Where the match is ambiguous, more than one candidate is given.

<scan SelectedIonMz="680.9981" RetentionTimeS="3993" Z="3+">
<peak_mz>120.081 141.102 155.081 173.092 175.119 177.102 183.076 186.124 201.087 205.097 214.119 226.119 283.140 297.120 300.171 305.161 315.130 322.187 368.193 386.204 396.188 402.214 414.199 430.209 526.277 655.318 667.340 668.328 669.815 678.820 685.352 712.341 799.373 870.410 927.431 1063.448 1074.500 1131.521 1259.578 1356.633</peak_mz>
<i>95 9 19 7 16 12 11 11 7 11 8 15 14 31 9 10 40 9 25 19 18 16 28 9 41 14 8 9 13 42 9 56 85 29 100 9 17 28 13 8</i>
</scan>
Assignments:
120.081	imm F
155.081	int PG
173.092	a2
175.119	y1
177.102	int GF-CO
183.076	b2-H2O
186.124	int NV-CO
201.087	b2
205.097	int GF
214.119	int NV
226.119	int PGA
283.140	int PGAG
297.120	b3-H2O
305.161	y2-NH3
315.130	b3
322.187	y2
386.204	a4
396.188	b4-H2O
414.199	b4
430.209	int PGAGF
526.277	y4
655.318	y5
667.340	b7-H2O
668.328	b7-NH3
669.815	y14-H2O 2+
678.820	y14 2+
685.352	b7
712.341	y6
799.373	y7
870.410	y8
927.431	y9
1074.500	y10
1131.521	y11
1259.578	y13
1356.633	y14
Candidates, best first: {"EANVIGTPGAGFGASGEGFFR": "99%"}
PTMs: none; Elemental formula: C91H133N25O29; Calculated mass: 2039.9701 Da; Precursor mass error: +1.2 ppm; Cleavages seen: 15 of 20; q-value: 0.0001; From protein: LL-diaminopimelate aminotransferase (dapL, A0A857DJM9); Location: 369-389; Organism: Dehalobacter restrictus

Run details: The sample was taken from Dehalobacter restrictus. Cell-free extracts and soluble and membrane fractions from cultures grown on H2 with tetrachloroethene were analysed by discovery shotgun proteomics. These runs guided peptide selection for a targeted, heavy-peptide quantification. The digesting enzyme was trypsin. MS/MS on Orbitrap Exploris 480, fragmentation by HCD.